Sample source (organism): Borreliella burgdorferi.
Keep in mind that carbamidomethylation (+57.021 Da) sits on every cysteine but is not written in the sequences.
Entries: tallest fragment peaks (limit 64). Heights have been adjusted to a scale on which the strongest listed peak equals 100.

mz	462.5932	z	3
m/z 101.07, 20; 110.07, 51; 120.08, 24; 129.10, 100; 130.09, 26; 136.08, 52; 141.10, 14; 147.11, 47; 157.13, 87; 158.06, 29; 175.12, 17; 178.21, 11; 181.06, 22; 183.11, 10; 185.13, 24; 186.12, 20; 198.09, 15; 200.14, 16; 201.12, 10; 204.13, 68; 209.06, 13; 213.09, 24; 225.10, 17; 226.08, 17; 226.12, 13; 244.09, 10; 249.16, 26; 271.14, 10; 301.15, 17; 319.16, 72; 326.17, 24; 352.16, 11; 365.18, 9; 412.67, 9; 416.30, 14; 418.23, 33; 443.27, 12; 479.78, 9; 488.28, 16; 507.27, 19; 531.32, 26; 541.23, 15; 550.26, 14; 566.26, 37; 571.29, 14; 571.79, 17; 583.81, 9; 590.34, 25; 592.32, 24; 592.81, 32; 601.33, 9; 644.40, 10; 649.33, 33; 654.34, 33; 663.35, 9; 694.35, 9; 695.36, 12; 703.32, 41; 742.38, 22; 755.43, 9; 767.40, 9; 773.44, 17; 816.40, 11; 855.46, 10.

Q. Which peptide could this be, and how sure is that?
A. ALQDGKEILVN[Deamidated]GK [99%]

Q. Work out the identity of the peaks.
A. 101.07 [Imm-Q]; 129.10 [y1-H2O]; 130.09 [y1-NH3]; 147.11 [y1]; 157.13 [a2]; 185.13 [b2]; 186.12 [y2-H2O]; 204.13 [y2]; 301.15 [y3-H2O]; 319.16 [y3]; 418.23 [y4]; 479.78 [y9++]; 531.32 [y5]; 592.32 [y11-H2O++]; 592.81 [y11-NH3++]; 601.33 [y11++]; 644.40 [y6]; 742.38 [b7]; 755.43 [y7-H2O]; 773.44 [y7]; 855.46 [b8]

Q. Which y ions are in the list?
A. y1, y2, y3, y4, y5, y6, y7, y9 and y11.